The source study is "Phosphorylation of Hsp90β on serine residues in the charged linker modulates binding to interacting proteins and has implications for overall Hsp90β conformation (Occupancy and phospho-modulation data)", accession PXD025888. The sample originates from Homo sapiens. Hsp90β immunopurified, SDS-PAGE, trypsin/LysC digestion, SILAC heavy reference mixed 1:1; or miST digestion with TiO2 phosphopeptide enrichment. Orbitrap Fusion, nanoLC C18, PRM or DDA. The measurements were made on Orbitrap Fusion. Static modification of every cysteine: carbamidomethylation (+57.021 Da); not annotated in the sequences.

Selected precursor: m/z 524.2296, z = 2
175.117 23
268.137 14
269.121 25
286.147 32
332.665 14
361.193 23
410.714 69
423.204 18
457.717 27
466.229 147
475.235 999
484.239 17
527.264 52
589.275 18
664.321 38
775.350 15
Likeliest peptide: ERHPS(ph)WR
Chance of being right: 0.99
Formula: C42H63N16O14P | Theoretical neutral mass: 1046.4447 Da | Error: -0.1 ppm | Explained intensity: 88% | Bonds covered: 4 of 6 | Source protein: Eukaryotic translation initiation factor 4B (EIF4B, P23588) | Species: Homo sapiens | Measured neutral mass: 1046.445 Da | Stretches of unproven order: E1-R2, P4-S5
Fragment assignments:
175.117,y1
268.137,b2-18
269.121,b2-17
286.147,b2
332.665,y5-98^2
361.193,y2
410.714,y6-98^2
423.204,b3
475.235,precursor-98^2
527.264,y4-98
589.275,b5-98
664.321,y5-98
775.350,b6-98